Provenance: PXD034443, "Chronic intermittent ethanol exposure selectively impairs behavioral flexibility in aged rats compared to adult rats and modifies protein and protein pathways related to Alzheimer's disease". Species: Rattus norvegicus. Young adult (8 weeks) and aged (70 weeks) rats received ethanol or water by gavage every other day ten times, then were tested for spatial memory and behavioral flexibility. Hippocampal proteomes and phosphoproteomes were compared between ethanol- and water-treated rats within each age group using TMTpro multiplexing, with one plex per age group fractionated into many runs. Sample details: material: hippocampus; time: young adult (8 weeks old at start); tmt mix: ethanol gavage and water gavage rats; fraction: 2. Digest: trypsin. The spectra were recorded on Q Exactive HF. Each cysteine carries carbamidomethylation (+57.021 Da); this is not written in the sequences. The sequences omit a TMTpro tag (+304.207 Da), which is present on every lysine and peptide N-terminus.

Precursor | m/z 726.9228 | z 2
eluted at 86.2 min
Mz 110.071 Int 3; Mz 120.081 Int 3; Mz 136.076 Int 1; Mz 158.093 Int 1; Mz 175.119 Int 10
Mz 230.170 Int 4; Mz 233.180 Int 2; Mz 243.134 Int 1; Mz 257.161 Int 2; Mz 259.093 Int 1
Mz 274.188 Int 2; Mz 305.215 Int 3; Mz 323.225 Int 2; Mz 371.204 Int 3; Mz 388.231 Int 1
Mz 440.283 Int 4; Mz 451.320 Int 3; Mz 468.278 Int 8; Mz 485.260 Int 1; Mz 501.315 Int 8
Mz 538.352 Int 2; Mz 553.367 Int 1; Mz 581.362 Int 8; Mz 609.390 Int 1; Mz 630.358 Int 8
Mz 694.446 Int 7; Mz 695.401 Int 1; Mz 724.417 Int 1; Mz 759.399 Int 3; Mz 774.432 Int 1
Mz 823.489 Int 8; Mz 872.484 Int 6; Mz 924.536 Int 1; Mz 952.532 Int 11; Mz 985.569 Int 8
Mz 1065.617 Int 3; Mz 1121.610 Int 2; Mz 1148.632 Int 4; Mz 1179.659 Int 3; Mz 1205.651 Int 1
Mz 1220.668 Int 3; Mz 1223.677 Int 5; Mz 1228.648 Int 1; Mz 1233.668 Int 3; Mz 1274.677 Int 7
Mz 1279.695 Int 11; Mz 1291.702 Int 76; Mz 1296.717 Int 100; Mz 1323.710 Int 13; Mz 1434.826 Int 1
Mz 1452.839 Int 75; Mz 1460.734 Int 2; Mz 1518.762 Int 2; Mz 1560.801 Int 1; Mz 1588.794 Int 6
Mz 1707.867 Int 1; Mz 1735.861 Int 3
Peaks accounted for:
136.076,imm Y
158.093,y1-NH3
175.119,y1
257.161,y2-NH3
274.188,y2
305.215,tag ion
371.204,y3-NH3
388.231,y3
440.283,a1
468.278,b1
485.260,internal IIEE
501.315,y4
553.367,a2
581.362,b2
630.358,y5
694.446,b3
759.399,y6
823.489,b4
872.484,y7
924.536,a5
952.532,b5
985.569,y8
1065.617,b6
1179.659,b7
1452.839,p
Top hit: YIIEELNVR (prob. 0.99)
Modifications: only the fixed ones
Calculated mass: 1451.8309 Da
Mass error: +0.1 ppm
Intensity explained: 41%
Precursor neutral mass: 1451.831 Da